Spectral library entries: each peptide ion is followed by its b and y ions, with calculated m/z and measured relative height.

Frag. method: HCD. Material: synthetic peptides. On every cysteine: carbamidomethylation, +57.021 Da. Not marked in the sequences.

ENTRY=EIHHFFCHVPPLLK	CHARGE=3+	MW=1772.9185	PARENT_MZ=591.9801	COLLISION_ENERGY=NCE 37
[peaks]
147.11   26% y1; 243.13   1% b2; 260.20   15% y2;
284.20   4% y5++; 373.28   3% y3; 380.19   18% b3;
402.26   1% y7++; 406.20   1% b6++; 470.33   26% y4;
486.21   4% b7++; 517.25   11% b4; 554.74   15% b8++;
567.39   100% y5; 604.28   10% b9++; 629.34   2% y10++;
652.80   2% b10++; 664.32   12% b5; 666.45   7% y6;
697.87   3% y11++; 803.51   2% y7; 811.39   12% b6;
963.54   1% y8; 971.42   17% b7; 1108.48   10% b8;
1110.61   2% y9; 1207.55   6% b9; 1257.68   1% y10

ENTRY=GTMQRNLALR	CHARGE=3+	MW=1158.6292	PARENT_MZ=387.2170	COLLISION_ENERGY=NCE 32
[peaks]
159.08   13% b2; 175.12   72% y1; 288.20   25% y2;
359.24   36% y3; 371.74   14% y6++; 401.21   4% b7++;
435.77   58% y7++; 472.32   8% y4; 501.29   100% y8++;
574.28   2% b5; 586.37   11% y5; 688.32   6% b6

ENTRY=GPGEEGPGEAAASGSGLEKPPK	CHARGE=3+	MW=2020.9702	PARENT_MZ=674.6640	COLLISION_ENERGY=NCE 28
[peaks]
147.11   4% y1; 155.08   5% b2; 171.11   3% y3++;
212.10   4% b3; 244.17   5% y2; 341.15   14% b4;
341.22   20% y3; 428.25   3% y8++; 456.76   3% y9++;
469.31   4% y4; 470.19   8% b5; 500.28   8% y10++;
598.36   4% y5; 606.83   5% y13++; 748.39   40% y16++;
776.90   100% y17++; 841.42   30% y18++; 855.49   4% y8;
881.36   7% b10; 905.94   6% y19++; 912.51   8% y9;
934.46   9% y20++; 952.40   4% b11; 999.55   5% y10;
1070.58   5% y11